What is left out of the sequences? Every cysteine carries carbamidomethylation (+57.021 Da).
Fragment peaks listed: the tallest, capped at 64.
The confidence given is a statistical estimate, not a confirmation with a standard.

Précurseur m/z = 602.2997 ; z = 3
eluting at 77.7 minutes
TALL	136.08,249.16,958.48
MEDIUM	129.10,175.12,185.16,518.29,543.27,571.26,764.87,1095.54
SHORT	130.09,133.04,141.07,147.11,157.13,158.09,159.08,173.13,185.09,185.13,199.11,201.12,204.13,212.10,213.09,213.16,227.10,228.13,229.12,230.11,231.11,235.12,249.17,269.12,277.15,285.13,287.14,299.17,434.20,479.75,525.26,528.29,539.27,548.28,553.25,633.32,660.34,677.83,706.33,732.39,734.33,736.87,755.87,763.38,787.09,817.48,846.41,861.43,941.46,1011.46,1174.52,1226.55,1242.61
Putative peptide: LYGTQFHPEVDLTER 99%
Modified residues: none
Formula: C81H121N21O26
Mass error: -1.0 ppm
Explained intensity: 73%
Backbone bonds with an ion: 10 of 14
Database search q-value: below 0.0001
Source protein: GMP synthase [glutamine-hydrolyzing] (gmps, A0A8C4DA96)
Taxon: Dicentrarchus labrax
Precursor neutral mass: 1803.877 Da
Order taken from the database: G3-Q5, L12-E14
Labelled peaks: 136.08 [Y immonium] | 141.07 [int GT-H2O] | 158.09 [y1-NH3] | 159.08 [int GT] | 175.12 [y1] | 199.11 [int PE-CO] | 201.12 [int EV-CO] | 212.10 [int TQ-H2O] | 227.10 [int PE] | 229.12 [int EV] | 230.11 [int TQ] | 235.12 [int HP] | 249.16 [a2] | 277.15 [b2] | 285.13 [int FH] | 287.14 [y2-NH3] | 434.20 [int GTQF] | 479.75 [y8(2+)] | 518.29 [y4] | 539.27 [y9-H2O(2+)] | 548.28 [y9(2+)] | 633.32 [y5] | 732.39 [y6] | 755.87 [y13-H2O(2+)] | 764.87 [y13(2+)] | 846.41 [y14(2+)] | 861.43 [y7] | 941.46 [y8-NH3] | 958.48 [y8] | 1095.54 [y9] | 1242.61 [y10]

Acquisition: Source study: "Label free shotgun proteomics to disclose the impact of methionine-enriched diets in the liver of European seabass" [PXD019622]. Taxon: Dicentrarchus labrax. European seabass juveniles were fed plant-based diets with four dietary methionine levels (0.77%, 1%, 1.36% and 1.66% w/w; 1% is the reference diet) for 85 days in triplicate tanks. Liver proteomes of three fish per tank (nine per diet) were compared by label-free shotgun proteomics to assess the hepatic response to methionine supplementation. Sample conditions: material: liver; time: 85 days of feeding. Digestion enzyme: trypsin. The instrument in this experiment was Q Exactive.